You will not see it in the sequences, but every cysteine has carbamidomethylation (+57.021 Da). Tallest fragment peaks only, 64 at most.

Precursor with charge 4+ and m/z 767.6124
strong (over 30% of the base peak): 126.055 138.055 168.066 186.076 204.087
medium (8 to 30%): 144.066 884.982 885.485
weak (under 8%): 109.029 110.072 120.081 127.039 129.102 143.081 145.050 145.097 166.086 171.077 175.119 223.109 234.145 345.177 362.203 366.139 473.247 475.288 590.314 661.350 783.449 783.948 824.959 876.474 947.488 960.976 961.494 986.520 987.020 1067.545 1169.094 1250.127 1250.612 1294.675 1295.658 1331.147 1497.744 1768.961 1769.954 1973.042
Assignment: LHRLN(+1501.56)ASIADLQSK [probable]
Modified residues: an N-glycan of composition HexNAc5Hex3 on N5 | Chemical formula: C125H211N27O61 | Calculated mass: 3066.4239 Da | Precursor mass error: -1.1 ppm | Explained intensity: 74% | Bonds covered: 5 of 13 | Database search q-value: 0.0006 | Precursor neutral mass: 3066.420 Da | Order taken from the database: L1-I8, S13-K14
Marked peaks: 234.145 (y2) | 362.203 (y3) | 475.288 (y4) | 590.314 (y5) | 661.350 (y6) | 129.102 (y1-H2O) | 345.177 (y3-NH3) | 138.055 (ox HexNAc fragment) | 144.066 (ox HexNAc fragment) | 168.066 (ox HexNAc-2H2O) | 186.076 (ox HexNAc-H2O) | 204.087 (ox HexNAc) | 366.139 (ox HexHexNAc) | 884.982 (Y1²⁺) | 986.520 (Y2²⁺) | 1067.545 (Y3²⁺) | 1768.961 (Y1) | 110.072 (imm H) | 885.485 (Y1²⁺ iso1) | 987.020 (Y2²⁺ iso1) | 1769.954 (Y1 iso1)

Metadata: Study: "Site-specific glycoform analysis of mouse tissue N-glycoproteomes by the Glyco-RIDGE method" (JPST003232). The specimen is from Mus musculus. Protease: trypsin. Acquired on LTQ Orbitrap Velos.